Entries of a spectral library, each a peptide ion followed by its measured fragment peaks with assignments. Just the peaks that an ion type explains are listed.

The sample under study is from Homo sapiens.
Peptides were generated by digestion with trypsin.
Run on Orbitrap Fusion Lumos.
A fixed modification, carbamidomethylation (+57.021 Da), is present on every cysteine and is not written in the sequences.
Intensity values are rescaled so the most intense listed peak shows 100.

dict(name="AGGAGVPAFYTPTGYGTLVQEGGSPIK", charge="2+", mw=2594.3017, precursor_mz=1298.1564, ms2={169.097: (10, "int(PA)"), 186.087: (3, "b3"), 229.129: (3, "a4"), 243.109: (4, "int(GGAG)"), 257.125: (4, "b4"), 286.151: (10, "a5"), 314.145: (27, "b5"), 316.165: (21, "int(PAF)"), 357.250: (8, "y3"), 385.219: (45, "a6"), 395.203: (9, "b6-H2O"), 413.214: (25, "b6"), 444.282: (2, "y4"), 479.229: (16, "int(PAFY)"), 510.265: (2, "b7"), 558.325: (11, "y6"), 580.277: (18, "int(PAFYT)"), 687.367: (7, "y7"), 700.381: (5, "a9"), 710.366: (4, "b9-H2O"), 728.369: (6, "b9"), 797.411: (3, "y8-H2O"), 798.397: (5, "y8-NH3"), 802.419: (5, "y16++"), 815.425: (15, "y8"), 852.944: (3, "y17++"), 873.421: (3, "b10-H2O"), 891.439: (5, "b10"), 914.494: (12, "y9"), 964.482: (3, "a11"), 974.472: (3, "b11-H2O"), 992.484: (6, "b11"), 1027.582: (5, "y10"), 1083.049: (7, "y21-H2O++"), 1092.055: (13, "y21++"), 1092.556: (23, "y21++ isotope"), 1128.623: (6, "y11"), 1185.646: (24, "y12"), 1405.733: (16, "y14"), 1506.770: (6, "y15"), 1585.819: (7, "y16-H2O"), 1603.831: (100, "y16"), 1687.864: (3, "y17-NH3"), 1704.878: (34, "y17"), 1867.942: (14, "y18"), 1868.943: (18, "y18 isotope")})
P(correct): 99%

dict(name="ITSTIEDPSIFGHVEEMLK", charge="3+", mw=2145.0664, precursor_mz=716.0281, ms2={161.092: (9, "int(TS-CO)"), 171.076: (9, "int(TS-H2O)"), 185.091: (8, "int(PS)"), 187.144: (88, "a2"), 189.087: (15, "int(TS)"), 197.128: (27, "b2-H2O"), 215.139: (72, "b2"), 243.133: (21, "int(IE)"), 260.196: (14, "y2"), 280.165: (7, "int(PSI-H2O)"), 282.106: (6, "int(DPS-H2O)"), 284.160: (38, "b3-H2O"), 298.174: (6, "int(PSI)"), 300.120: (5, "int(DPS)"), 358.161: (14, "int(IED)"), 385.207: (28, "b4-H2O"), 391.237: (8, "y3"), 403.218: (11, "b4"), 431.213: (6, "int(STIE)"), 471.737: (5, "y8++"), 520.281: (13, "y4"), 545.275: (7, "y9++"), 601.817: (9, "y10++"), 649.320: (14, "y5"), 684.851: (7, "y12-H2O++"), 693.858: (100, "y12++"), 748.391: (12, "y6"), 751.372: (32, "y13++"), 806.886: (19, "y14-H2O++"), 815.892: (29, "y14++"), 872.434: (23, "y15++"), 885.445: (17, "y7"), 922.962: (13, "y16++"), 942.469: (44, "y8"), 966.473: (29, "y17++"), 1017.003: (6, "y18++"), 1017.504: (8, "y18++ isotope"), 1089.536: (72, "y9"), 1202.622: (14, "y10"), 1289.661: (15, "y11"), 1386.705: (77, "y12"), 1484.696: (7, "y13-NH3"), 1501.731: (20, "y13"), 1630.771: (20, "y14")})
P(correct): 99%